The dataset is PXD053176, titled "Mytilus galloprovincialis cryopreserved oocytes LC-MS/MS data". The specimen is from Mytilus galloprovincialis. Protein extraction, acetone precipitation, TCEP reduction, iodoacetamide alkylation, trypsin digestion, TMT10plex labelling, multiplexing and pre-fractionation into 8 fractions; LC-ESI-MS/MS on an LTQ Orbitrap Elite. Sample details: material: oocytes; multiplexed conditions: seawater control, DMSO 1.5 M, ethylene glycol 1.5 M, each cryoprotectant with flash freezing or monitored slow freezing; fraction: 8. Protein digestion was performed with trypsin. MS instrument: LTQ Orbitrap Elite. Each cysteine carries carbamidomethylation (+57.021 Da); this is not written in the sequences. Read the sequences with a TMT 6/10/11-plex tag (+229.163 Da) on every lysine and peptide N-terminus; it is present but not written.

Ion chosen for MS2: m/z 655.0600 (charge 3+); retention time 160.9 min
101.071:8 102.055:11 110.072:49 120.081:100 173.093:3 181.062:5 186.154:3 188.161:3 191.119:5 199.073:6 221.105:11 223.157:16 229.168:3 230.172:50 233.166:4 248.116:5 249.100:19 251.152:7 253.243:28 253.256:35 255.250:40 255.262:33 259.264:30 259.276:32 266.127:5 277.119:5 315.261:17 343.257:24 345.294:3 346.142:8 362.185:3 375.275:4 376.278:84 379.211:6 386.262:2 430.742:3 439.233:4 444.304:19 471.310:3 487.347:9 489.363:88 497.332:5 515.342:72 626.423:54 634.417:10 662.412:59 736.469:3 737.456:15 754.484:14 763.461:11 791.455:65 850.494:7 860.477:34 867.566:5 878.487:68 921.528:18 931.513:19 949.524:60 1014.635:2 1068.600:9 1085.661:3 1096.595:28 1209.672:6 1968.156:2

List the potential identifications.
ITAFESAFLQHIK
Confidence: probable, 90%

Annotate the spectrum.
101.071: immonium Q, 102.055: immonium E, 110.072: immonium H, 120.081: immonium F, 173.093: internal-TA, 223.157: internal-HI-CO, 230.172: tag ion, 251.152: internal-HI, 266.127: internal-QH, 277.119: internal-FE, 315.261: a1, 343.257: b1, 376.278: y1, 379.211: internal-LQH, 444.304: b2, 487.347: a3, 489.363: y2, 497.332: b3-H2O, 515.342: b3, 626.423: y3, 634.417: a4, 662.412: b4, 736.469: y4-H2O, 737.456: y4-NH3, 754.484: y4, 763.461: a5, 791.455: b5, 850.494: a6, 860.477: b6-H2O, 867.566: y5, 878.487: b6, 921.528: a7, 931.513: b7-H2O, 949.524: b7, 1014.635: y6, 1068.600: a8, 1096.595: b8, 1209.672: b9

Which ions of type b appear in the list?
b1, b2, b3, b4, b5, b6, b7, b8 and b9.

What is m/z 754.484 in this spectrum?
Peak at m/z 754.484, assigned y4: the last 4 residues (QHIK), charge 1+.

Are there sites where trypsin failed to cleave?
Missed sites: 0.

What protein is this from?
ATP synthase subunit alpha (MGAL_10B056553, A0A8B6CRC1), residues 502 to 514.